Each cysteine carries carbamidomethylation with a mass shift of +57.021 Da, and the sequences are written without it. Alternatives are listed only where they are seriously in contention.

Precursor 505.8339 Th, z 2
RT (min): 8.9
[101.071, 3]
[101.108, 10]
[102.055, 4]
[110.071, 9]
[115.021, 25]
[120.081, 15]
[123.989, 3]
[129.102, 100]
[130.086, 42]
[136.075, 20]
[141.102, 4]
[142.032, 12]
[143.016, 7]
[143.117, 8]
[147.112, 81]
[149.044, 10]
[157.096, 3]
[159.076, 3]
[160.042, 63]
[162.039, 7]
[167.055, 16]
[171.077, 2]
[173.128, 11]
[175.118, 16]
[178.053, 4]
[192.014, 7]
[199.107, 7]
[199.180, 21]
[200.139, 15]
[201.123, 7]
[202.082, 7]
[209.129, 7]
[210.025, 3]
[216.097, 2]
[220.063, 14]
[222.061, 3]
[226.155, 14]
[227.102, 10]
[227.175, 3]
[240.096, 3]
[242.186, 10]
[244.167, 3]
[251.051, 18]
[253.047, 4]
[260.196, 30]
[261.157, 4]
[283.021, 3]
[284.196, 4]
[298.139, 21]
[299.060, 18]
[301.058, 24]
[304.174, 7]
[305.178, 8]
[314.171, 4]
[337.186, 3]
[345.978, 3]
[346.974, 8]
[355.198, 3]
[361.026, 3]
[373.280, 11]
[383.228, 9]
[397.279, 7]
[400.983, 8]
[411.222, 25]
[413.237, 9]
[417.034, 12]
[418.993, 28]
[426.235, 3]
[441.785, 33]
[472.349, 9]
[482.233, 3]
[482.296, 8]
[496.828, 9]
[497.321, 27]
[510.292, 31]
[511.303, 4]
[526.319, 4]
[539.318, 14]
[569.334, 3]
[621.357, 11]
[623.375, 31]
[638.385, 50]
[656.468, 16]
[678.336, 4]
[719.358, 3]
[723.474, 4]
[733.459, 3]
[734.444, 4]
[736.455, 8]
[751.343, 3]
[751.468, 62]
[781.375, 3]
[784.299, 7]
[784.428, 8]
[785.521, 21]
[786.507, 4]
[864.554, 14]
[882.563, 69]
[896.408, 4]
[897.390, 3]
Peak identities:
m/z 147.112: y1
m/z 260.196: y2
m/z 373.280: y3
m/z 472.349: y4
m/z 656.468: y6
m/z 882.563: y8
m/z 441.785: y8++
m/z 226.155: b2
m/z 355.198: b3
m/z 426.235: b4
m/z 539.318: b5
m/z 638.385: b6
m/z 751.468: b7
m/z 864.554: b8
m/z 129.102: y1-H2O
m/z 130.086: y1-NH3
m/z 242.186: y2-H2O
m/z 209.129: b2-NH3
m/z 337.186: b3-H2O
m/z 261.157: b5-H2O++
m/z 621.357: b6-NH3
m/z 733.459: b7-H2O
m/z 734.444: b7-NH3
m/z 101.108: a1
m/z 723.474: a7
m/z 496.828: precursor-H2O++
m/z 497.321: precursor-NH3++
m/z 199.107: internal PE-CO
m/z 199.180: internal II-CO
m/z 227.102: internal PE
m/z 227.175: internal II
m/z 284.196: internal AIV
m/z 298.139: internal PEA
m/z 314.171: internal EAI
m/z 397.279: internal AIVI
m/z 411.222: internal PEAI
m/z 413.237: internal EAIV
m/z 510.292: internal PEAIV
m/z 623.375: internal PEAIVI
m/z 102.055: Imm-E
First choice: KPEAIVIIK
Confidence: 99%
Elemental formula: C48H87N11O12 | Precursor error: -0.3 ppm | Share of listed intensity explained: 60% | Bonds covered: 8 of 8 | Protein: Uncharacterized protein (DDB_G0273247, Q557C7) | Taxon: Dictyostelium discoideum | Precursor neutral mass: 1009.653 Da | Stretches of unproven order: none

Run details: Species listed for the study: Dictyostelium discoideum and Salmonella enterica subsp. enterica serovar Typhimurium str. 14028S. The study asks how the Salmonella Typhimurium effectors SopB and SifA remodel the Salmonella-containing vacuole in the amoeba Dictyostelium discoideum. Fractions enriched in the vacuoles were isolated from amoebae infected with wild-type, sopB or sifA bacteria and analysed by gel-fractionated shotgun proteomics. The sample: fraction: gel slice 3. The protease used was trypsin. For these measurements the instrument was Q Exactive and fragmentation was done by HCD.